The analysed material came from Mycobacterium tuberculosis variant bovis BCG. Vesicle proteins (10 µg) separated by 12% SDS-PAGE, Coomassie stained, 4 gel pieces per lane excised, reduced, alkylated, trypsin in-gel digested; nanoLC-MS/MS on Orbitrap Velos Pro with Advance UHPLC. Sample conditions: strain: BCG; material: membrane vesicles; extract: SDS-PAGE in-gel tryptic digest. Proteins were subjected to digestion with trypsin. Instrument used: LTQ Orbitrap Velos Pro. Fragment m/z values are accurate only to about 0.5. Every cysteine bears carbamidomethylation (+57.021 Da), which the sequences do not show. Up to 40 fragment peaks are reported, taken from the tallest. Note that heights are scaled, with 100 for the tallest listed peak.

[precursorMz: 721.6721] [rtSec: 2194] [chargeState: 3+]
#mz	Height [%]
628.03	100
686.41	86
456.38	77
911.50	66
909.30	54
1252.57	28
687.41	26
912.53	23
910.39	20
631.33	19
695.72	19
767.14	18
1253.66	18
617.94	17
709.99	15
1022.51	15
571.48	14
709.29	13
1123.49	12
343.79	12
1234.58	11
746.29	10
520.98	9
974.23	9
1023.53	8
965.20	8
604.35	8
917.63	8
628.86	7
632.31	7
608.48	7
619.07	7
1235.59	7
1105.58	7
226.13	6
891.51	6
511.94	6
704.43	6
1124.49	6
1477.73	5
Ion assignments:
686.41 → y_6
343.79 → y_6²⁺
911.50 → y_8 +PQ
456.38 → y_8²⁺
520.98 → y_9²⁺ +E
571.48 → y_10²⁺ +T
628.03 → y_11²⁺ +L
709.29 → y_12²⁺ +Y
767.14 → y_13²⁺ +D
917.63 → y_15²⁺ +DW
974.23 → y_16²⁺ +I
631.33 → b_5
746.29 → b_6 +D
1022.51 → b_8 +YL
1123.49 → b_9 +T
1252.57 → b_10 +E
1477.73 → b_12 +PQ
965.20 → y_16-H2O²⁺
891.51 → b_7-H2O
1105.58 → b_9-H2O
1234.58 → b_10-H2O
617.94 → b_10-H2O²⁺
909.30 → b_7 or b_15²⁺
632.31 → b_5+i
687.41 → y_6+i
912.53 → y_8+i
1023.53 → b_8+i
1124.49 → b_9+i
1235.59 → b_10-H2O+i
1253.66 → b_10+i
Peptide: SEIDWDYLTEPQPELDGR, 0.99
Mods: none
Elemental formula: C95H139N23O35
Cleavages seen: 9 of 17
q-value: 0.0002
Source protein: Uncharacterized GMC-type oxidoreductase Rv1279 (Rv1279, P9WMV5)
Position in protein: 57-74
Taxon: Mycobacterium tuberculosis
Order not shown by the fragments: S1-E2, D4-W5, P11-Q12, P13-R18